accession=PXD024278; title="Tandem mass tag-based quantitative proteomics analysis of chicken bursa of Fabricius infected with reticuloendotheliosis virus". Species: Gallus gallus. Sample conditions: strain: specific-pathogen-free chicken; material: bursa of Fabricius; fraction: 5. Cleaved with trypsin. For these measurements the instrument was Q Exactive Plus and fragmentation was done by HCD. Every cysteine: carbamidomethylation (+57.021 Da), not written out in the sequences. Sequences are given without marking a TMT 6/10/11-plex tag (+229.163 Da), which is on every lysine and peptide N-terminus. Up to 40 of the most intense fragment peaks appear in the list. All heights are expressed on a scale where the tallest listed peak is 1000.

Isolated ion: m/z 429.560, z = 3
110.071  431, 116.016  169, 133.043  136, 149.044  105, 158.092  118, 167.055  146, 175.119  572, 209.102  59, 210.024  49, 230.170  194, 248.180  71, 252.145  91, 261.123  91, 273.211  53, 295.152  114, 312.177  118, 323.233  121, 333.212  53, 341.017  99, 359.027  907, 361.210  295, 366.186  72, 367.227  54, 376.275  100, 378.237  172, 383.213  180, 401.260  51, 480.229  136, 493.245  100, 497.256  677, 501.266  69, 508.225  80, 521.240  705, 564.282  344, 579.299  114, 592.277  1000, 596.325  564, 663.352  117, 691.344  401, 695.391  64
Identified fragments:
* 175.119 = y1
* 312.177 = y2
* 383.213 = y3
* 497.256 = y4
* 596.325 = y5
* 695.391 = y6
* 361.210 = b1
* 521.240 = b2
* 592.277 = b3
* 691.344 = b4
* 158.092 = y1-NH3
* 295.152 = y2-NH3
* 366.186 = y3-NH3
* 480.229 = y4-NH3
* 579.299 = y5-NH3
* 333.212 = a1
* 493.245 = a2
* 564.282 = a3
* 663.352 = a4
* 209.102 = internal AH
* 110.071 = immonium H
* 133.043 = immonium C(cam)
* 230.170 = whole tag
Assignment: MCAVVNAHR
How sure: 99%
Elemental formula: C50[13C]4H92N17[15N]O14S2 | Share of listed intensity explained: 73% | Residues the ladder does not order: none